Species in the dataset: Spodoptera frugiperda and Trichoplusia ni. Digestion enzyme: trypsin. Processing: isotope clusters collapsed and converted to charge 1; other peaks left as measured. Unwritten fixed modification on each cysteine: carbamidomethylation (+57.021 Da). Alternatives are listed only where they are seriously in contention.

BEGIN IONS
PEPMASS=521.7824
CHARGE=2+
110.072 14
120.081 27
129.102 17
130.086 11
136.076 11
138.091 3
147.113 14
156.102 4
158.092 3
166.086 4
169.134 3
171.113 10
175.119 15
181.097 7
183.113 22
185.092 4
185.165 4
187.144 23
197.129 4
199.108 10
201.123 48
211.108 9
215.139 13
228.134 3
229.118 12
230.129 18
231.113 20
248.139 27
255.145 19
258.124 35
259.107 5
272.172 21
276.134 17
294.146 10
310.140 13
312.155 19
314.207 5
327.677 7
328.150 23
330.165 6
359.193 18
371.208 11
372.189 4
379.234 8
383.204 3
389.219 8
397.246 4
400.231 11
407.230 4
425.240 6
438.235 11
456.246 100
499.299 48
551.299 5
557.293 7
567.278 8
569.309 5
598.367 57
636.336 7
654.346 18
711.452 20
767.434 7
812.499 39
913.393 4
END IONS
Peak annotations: 120.08 immonium F; 129.10 y1-H2O; 130.09 y1-NH3; 147.11 y1; 248.14 a2; 258.12 b2-H2O; 259.11 b2-NH3; 276.13 b2; 310.14 internal PPD; 327.68 y6 2+; 359.19 y3; 371.21 b3-H2O; 372.19 b3-NH3; 389.22 b3; 438.24 y4-H2O; 456.25 y4; 557.29 y5; 569.31 b5-H2O; 636.34 y6-H2O; 654.35 y6; 767.43 y7
Peptide: QFIPTPPDK
Confidence: confident
Mass error: +0.7 ppm
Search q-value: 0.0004